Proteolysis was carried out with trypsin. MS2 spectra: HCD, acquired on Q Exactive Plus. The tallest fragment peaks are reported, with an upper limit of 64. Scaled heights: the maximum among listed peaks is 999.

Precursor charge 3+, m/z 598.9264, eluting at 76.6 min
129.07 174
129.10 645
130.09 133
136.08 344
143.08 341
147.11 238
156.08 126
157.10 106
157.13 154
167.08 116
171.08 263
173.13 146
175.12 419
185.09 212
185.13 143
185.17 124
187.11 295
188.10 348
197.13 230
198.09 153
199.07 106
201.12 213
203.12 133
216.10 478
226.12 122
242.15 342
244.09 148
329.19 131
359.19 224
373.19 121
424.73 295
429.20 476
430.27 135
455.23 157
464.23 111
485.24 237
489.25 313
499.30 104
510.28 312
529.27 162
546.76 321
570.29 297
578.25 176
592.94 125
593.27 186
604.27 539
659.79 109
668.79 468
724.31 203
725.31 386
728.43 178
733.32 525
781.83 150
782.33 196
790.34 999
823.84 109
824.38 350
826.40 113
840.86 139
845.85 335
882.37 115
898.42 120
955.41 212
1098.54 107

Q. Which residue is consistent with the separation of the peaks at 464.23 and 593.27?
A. Peak-to-peak difference 129.04; matches glutamate (E), residue mass 129.04.

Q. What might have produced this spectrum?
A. NTNEEDDEVREAMSR
Estimated probability: 99%
Other possibilities: n/a

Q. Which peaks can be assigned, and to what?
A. 175.12 y1; 188.10 a2; 198.09 b2-H2O; 199.07 b2-NH3; 216.10 b2; 424.73 y7++; 464.23 y4; 489.25 y8++; 546.76 y9++; 593.27 y5; 604.27 y10++; 659.79 y11-H2O++; 668.79 y11++; 724.31 y12-H2O++; 733.32 y12++; 781.83 y13-NH3++; 782.33 y13-NH3++ M+1; 790.34 y13++; 840.86 y14++

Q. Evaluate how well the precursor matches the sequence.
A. Taking 598.9235 as the calculated m/z, the error equals +4.9 ppm.

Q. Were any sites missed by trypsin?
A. Missed cleavage count: 1; located after R10.